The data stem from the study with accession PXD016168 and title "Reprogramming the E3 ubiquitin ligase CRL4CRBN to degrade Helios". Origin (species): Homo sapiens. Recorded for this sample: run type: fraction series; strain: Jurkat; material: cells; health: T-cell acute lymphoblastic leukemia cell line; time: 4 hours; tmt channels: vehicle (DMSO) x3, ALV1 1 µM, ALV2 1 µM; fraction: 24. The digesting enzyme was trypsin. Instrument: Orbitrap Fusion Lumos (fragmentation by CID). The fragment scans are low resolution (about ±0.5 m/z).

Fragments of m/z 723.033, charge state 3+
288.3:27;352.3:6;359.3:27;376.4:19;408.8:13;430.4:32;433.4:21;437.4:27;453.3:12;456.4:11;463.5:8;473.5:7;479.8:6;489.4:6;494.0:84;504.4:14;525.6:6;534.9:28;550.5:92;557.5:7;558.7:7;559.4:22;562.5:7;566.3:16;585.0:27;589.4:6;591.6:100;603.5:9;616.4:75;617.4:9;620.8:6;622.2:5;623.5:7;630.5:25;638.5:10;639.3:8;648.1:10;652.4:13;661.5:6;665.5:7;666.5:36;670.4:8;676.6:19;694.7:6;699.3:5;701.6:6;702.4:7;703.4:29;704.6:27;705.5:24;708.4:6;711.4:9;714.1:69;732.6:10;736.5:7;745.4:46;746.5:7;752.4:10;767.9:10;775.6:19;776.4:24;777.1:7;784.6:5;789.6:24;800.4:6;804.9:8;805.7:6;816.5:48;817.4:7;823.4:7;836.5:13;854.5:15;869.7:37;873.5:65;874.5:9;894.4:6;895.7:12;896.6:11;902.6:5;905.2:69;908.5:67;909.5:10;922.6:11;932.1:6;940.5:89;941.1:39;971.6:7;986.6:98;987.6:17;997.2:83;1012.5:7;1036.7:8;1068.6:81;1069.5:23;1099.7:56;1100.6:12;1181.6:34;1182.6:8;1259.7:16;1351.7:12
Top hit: [+229.1629]-MNNNIGILC[+57.0215]YEGEAALR (0.99)
PTMs: a TMT 6/10/11-plex tag on the N-terminus and carbamidomethylation on C9
Explained intensity: 68%
Bonds covered: 14 of 16
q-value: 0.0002
Source protein: Isoform 4 of Transcription cofactor vestigial-like protein 4 (VGLL4, Q14135-4)
Residues: 17-33
Protein's organism: Homo sapiens
Stretches of unproven order: M1-N3
Matched peaks:
m/z 288.3: y2
m/z 359.3: y3
m/z 430.4: y4
m/z 437.4: b6^2
m/z 494.0: b7^2
m/z 534.9: y9^2
m/z 550.5: b8^2
m/z 559.4: y5
m/z 589.4: b3
m/z 591.6: y10^2
m/z 616.4: y6
m/z 617.4: y6 M+1
m/z 630.5: b9^2
m/z 648.1: y11^2
m/z 676.6: y12^2
m/z 703.4: b4
m/z 745.4: y7
m/z 746.5: y7 M+1
m/z 776.4: b11^2
m/z 804.9: b12^2
m/z 816.5: b5
m/z 817.4: b5 M+1
m/z 869.7: b13^2
m/z 873.5: b6
m/z 874.5: b6 M+1
m/z 905.2: b14^2
m/z 908.5: y8
m/z 909.5: y8 M+1
m/z 940.5: b15^2
m/z 986.6: b7
m/z 987.6: b7 M+1
m/z 997.2: b16^2
m/z 1068.6: y9
m/z 1069.5: y9 M+1
m/z 1099.7: b8
m/z 1100.6: b8 M+1
m/z 1181.6: y10
m/z 1182.6: y10 M+1
m/z 1259.7: b9
m/z 1351.7: y12